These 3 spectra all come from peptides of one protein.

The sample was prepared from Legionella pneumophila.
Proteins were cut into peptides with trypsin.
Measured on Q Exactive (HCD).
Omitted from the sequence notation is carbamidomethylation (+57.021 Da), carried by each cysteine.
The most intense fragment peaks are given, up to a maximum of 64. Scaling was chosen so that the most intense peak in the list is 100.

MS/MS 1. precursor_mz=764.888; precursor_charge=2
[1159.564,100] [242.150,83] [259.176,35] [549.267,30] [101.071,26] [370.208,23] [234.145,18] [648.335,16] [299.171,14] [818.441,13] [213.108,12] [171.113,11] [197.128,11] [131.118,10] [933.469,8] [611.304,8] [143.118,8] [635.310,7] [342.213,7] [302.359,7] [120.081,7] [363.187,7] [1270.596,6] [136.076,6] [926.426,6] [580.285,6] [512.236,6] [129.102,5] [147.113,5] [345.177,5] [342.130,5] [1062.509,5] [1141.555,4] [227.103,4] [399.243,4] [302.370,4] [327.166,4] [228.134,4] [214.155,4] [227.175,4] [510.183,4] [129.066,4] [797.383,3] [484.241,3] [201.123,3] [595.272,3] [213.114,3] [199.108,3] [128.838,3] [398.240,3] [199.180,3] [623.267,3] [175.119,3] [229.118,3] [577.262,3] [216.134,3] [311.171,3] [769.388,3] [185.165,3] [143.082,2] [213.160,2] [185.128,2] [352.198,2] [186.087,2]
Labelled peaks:
a2: 101.071
b2: 129.066
y1-H2O: 129.102
internal GL-CO: 143.118
y1: 147.113
internal GL: 171.113
internal IV-CO: 185.165
internal PE-CO: 199.108
internal IV: 213.160
a3: 214.155
y2-H2O: 216.134
internal PE: 227.103
y2: 234.145
b3: 242.150
internal GLQ: 299.171
internal PED: 342.130
a4: 342.213
y3-H2O: 345.177
b4-H2O: 352.198
y3: 363.187
b4: 370.208
internal PEDGI: 512.236
y4: 549.267
y10++: 580.285
internal PEDGIV: 611.304
y11-H2O++: 635.310
y5: 648.335
y7: 818.441
y8: 933.469
y9: 1062.509
y10-H2O: 1141.555
y10: 1159.564
y11-NH3: 1270.596
Rank 1: AGLQPEDGIVWESK
Probability correct: 99%

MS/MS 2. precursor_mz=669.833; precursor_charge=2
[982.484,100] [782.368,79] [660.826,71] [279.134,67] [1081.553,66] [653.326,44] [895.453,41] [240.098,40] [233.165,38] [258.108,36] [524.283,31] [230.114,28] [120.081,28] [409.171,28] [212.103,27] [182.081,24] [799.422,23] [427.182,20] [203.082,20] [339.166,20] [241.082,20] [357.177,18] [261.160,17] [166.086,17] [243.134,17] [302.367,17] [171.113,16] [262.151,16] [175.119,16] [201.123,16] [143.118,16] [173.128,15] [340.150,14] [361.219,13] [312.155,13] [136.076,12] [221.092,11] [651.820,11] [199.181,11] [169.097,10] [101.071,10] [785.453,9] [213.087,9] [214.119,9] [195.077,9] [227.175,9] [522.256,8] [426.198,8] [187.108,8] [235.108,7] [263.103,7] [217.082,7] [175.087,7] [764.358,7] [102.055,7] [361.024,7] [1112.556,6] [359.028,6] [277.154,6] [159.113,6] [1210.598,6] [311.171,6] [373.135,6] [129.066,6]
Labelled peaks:
a1: 101.071
imm(E): 102.055
imm(Y): 136.076
internal VS-CO: 159.113
internal VS-H2O: 169.097
internal SL-CO: 173.128
y1: 175.119
internal VS: 187.108
internal SL: 201.123
a2: 230.114
b2-H2O: 240.098
b2-NH3: 241.082
internal LE: 243.134
b2: 258.108
y2: 262.151
b3-H2O: 339.166
b3-NH3: 340.150
b3: 357.177
y3: 361.219
b4-H2O: 426.198
b4-NH3: 427.182
y4: 524.283
y5: 653.326
precursor-H2O++: 660.826
y6-H2O: 764.358
y6: 782.368
y7: 895.453
y8: 982.484
y9: 1081.553
y10: 1210.598
Rank 1: QEVSLEEYVSR
Probability correct: 99%

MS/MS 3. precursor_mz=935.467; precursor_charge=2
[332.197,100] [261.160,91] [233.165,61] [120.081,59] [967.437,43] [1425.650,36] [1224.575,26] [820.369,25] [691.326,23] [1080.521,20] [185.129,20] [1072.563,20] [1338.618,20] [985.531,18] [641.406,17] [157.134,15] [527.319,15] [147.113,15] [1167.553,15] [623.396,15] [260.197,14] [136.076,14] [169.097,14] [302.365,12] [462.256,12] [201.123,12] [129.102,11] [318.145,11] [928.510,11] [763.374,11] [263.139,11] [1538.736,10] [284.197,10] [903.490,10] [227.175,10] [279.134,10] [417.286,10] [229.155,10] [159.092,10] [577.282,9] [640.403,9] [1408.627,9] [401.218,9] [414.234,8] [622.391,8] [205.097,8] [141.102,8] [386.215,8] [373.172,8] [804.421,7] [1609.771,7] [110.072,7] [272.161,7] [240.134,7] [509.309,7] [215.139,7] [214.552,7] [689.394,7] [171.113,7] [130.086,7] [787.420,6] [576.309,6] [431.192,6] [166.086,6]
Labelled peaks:
imm(F): 120.081
y1-H2O: 129.102
y1-NH3: 130.086
y1: 147.113
internal LA-CO: 157.134
internal LA: 185.129
internal LS: 201.123
a2: 233.165
y2: 260.197
b2: 261.160
internal ALS: 272.161
b3: 332.197
y4: 462.256
y5: 577.282
y6: 691.326
y7: 820.369
b9: 903.490
y8: 967.437
y9: 1080.521
y10: 1167.553
y11: 1224.575
y12: 1338.618
y13-NH3: 1408.627
y13: 1425.650
y14: 1538.736
y15: 1609.771
Rank 1: FLALSNGSLFENDSDLK
Probability correct: 99%

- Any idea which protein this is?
  Chaperone protein HtpG (htpG, Q5ZVS1).

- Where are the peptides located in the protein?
  FLALSNGSLFENDSDLK (49-65), AGLQPEDGIVWESK (145-158), QEVSLEEYVSR (412-422).

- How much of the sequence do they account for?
  42 of 623 residues, which is 7%.